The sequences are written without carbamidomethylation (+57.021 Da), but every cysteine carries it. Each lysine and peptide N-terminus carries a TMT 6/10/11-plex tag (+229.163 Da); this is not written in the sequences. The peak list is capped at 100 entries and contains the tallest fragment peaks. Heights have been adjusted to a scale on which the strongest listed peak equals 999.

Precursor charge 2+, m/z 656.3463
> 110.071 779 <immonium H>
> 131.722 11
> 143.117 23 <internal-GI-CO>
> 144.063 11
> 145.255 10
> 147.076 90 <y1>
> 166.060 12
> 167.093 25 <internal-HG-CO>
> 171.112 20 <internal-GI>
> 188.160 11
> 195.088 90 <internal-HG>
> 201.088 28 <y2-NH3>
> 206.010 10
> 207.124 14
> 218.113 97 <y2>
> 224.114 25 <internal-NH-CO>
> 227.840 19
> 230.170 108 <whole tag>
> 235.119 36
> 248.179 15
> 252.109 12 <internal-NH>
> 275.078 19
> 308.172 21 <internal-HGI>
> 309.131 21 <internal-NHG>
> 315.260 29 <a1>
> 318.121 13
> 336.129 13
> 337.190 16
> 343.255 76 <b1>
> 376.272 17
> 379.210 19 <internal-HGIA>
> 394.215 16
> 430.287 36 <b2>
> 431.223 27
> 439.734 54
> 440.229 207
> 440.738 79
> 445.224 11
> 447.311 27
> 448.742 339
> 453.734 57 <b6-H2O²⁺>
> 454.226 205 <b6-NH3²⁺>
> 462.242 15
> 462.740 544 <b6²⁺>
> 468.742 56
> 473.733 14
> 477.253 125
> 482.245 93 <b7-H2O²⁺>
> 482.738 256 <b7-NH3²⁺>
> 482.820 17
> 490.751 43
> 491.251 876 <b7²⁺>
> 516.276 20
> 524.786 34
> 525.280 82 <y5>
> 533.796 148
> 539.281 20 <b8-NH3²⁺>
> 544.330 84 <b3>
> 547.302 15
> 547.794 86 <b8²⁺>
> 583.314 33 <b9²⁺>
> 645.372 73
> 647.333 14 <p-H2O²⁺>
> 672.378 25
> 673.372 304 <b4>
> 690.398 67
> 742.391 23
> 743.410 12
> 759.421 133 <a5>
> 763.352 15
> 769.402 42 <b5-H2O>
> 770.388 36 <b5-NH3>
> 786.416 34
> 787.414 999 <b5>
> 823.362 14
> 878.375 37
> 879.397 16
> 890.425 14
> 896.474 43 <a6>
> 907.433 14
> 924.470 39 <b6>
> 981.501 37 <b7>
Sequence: LSNENHGIAQ
Estimated confidence: near certain
Other contenders: none
Modified residues: only the fixed ones
Chemical formula: C52[13C]4H91N16[15N]O19
Precursor mass error: -0.1 ppm
Matched intensity: 75%
Cleavages seen: 9 of 9
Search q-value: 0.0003
Specificity: one end was not made by the enzyme

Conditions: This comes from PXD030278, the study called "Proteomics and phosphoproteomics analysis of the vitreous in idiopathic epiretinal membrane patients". Source species: Homo sapiens. Conditions of this sample: material: vitreous humor. Protein digestion was performed with trypsin. Acquired on Orbitrap Exploris 480 with HCD.